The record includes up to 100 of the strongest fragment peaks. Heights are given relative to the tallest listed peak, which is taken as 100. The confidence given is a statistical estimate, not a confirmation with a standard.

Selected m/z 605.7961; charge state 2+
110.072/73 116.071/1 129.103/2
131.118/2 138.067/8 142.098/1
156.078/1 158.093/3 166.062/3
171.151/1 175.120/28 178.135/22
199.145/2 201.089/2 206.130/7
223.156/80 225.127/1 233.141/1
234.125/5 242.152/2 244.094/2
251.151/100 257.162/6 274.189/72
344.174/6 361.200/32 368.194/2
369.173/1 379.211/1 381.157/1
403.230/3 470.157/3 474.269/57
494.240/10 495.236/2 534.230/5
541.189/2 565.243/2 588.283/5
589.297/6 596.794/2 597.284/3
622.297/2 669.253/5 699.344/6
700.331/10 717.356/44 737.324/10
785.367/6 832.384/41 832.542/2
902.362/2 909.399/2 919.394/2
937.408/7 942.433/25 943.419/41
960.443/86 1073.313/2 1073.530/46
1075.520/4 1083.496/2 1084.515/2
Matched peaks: {"110.072": "imm(H)", "158.093": "y1-NH3", "175.120": "y1", "201.089": "int AE", "223.156": "a2", "233.141": "b2-H2O", "242.152": "int LQ", "244.094": "int QD", "251.151": "b2", "257.162": "y2-NH3", "274.189": "y2", "361.200": "b3-H2O", "379.211": "b3", "403.230": "y3", "474.269": "y4", "494.240": "b4", "589.297": "y5", "596.794": "parent-H2O(2+)", "597.284": "parent-NH3(2+)", "622.297": "b5", "699.344": "y6-H2O", "700.331": "y6-NH3", "717.356": "y6", "737.324": "b6", "832.384": "y7", "919.394": "b8-H2O", "937.408": "b8", "942.433": "y8-H2O", "943.419": "y8-NH3", "960.443": "y8", "1073.530": "y9"}
First choice: HLQDQDAEVR, probability 99%
Modified residues: none; Formula: C49H79N17O19; Theoretical neutral mass: 1209.5738 Da; Error: +3.2 ppm; Intensity explained: 88%; Bond coverage: 9 of 9; Protein match: Aminopeptidase O (AOPEP, Q8N6M6); Taxon: Homo sapiens; Measured neutral mass: 1209.578 Da

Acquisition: Taxonomy: Homo sapiens. Fragment ions were generated by HCD.